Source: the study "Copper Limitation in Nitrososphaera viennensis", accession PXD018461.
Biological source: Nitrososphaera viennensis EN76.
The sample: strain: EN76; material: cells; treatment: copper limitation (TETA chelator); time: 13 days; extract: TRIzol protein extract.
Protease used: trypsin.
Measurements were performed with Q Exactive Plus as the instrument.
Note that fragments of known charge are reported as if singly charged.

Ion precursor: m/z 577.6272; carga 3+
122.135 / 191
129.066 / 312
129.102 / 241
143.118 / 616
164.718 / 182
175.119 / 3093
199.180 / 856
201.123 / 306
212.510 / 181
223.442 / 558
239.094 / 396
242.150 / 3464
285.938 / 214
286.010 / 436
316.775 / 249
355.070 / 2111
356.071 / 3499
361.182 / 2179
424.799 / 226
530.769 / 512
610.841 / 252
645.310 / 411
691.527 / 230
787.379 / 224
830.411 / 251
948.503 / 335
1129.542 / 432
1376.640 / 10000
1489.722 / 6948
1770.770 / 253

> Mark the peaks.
[(175.119, "y1 +R"), (361.182, "y3 +AD"), (530.769, "y9²⁺"), (645.310, "y11²⁺ +ND"), (1376.640, "y12 +S"), (1489.722, "y13 +I"), (830.411, "y15²⁺ +GI"), (129.066, "b2 +AG"), (242.150, "b3 +I"), (201.123, "internal-IS")]

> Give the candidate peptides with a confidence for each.
#1 AGIISNDVISREDADR (0.99)

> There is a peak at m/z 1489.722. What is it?
m/z 1489.722 is y13: the last 13 residues (ISNDVISREDADR), charge 1+.

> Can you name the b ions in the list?
b2 and b3.

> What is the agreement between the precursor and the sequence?
Taking 577.6271 as the calculated m/z, the error equals +0.2 ppm.

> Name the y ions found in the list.
y1, y3, y9, y11, y12, y13 and y15.